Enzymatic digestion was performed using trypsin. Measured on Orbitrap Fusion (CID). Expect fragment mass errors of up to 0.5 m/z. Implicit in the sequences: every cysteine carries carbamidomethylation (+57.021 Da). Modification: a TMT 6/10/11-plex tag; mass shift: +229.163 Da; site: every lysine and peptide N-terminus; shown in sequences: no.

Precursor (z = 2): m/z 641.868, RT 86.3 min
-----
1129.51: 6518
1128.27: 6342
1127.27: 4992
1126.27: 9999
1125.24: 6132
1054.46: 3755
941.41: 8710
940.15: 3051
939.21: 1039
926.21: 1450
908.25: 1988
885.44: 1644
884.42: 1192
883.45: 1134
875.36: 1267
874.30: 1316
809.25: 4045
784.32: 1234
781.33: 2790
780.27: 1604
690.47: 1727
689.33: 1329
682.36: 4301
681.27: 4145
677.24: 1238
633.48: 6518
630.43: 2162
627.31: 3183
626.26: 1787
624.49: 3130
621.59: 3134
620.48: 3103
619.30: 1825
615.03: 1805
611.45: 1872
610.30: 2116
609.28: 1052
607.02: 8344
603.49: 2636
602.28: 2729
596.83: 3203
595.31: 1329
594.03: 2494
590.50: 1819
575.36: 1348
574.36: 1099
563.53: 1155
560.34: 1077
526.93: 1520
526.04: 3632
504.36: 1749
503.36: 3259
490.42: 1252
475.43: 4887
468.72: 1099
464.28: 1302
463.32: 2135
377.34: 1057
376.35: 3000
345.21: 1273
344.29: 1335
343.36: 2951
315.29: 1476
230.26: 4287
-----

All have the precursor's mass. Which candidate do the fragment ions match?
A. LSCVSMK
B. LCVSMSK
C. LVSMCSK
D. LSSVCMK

The answer is B.

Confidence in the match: secure, 99%
Interpreted peaks: 376.35 (y_1) | 463.32 (y_2) | 681.27 (y_4) | 343.36 (b_1) | 503.36 (b_2) | 602.28 (b_3) | 689.33 (b_4) | 315.29 (a_1) | 475.43 (a_2) | 574.36 (a_3) | 377.34 (y_1 13C)